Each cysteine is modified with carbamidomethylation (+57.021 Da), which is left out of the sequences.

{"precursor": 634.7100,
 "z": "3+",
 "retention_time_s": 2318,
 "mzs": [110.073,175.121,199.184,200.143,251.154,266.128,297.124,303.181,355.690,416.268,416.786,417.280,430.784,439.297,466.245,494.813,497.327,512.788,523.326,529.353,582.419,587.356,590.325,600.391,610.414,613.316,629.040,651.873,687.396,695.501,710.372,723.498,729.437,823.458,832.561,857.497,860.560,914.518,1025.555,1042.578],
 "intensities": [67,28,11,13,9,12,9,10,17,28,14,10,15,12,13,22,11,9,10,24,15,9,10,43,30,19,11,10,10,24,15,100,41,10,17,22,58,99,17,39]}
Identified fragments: 175.121 y(1) +R; 303.181 y(2) +Q; 416.268 y(3) +L; 529.353 y(4) +I; 600.391 y(5) +A; 729.437 y(6) +E; 857.497 y(7) +Q; 914.518 y(8) +G; 1042.578 y(9) +Q; 590.325 y(10)^2 +H; 497.327 b(4); 610.414 b(5) +I; 723.498 b(6) +L; 860.560 b(7) +H; 430.784 b(7)^2; 494.813 b(8)^2 +Q; 523.326 b(9)^2 +G; 587.356 b(10)^2 +Q; 651.873 b(11)^2 +E; 687.396 b(12)^2 +A; 1025.555 y(9)-17; 512.788 y(9)-18^2; 199.184 a(2); 582.419 a(5); 695.501 a(6); 832.561 a(7); 629.040 precursor-17^3; 251.154 internal LH; 266.128 internal HQ; 110.073 H immonium
Sequence: LLRNILHQGQEAILQR
How sure: secure
Mods: none
Formula: C83H144N28O23
Calculated monoisotopic mass: 1901.0959 Da
Protein: m7GpppX diphosphatase (DCPS, Q96C86)
Residues: 240-255
Measured neutral mass: 1901.108 Da

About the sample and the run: The sample was taken from Homo sapiens. Ion dissociation was performed by HCD.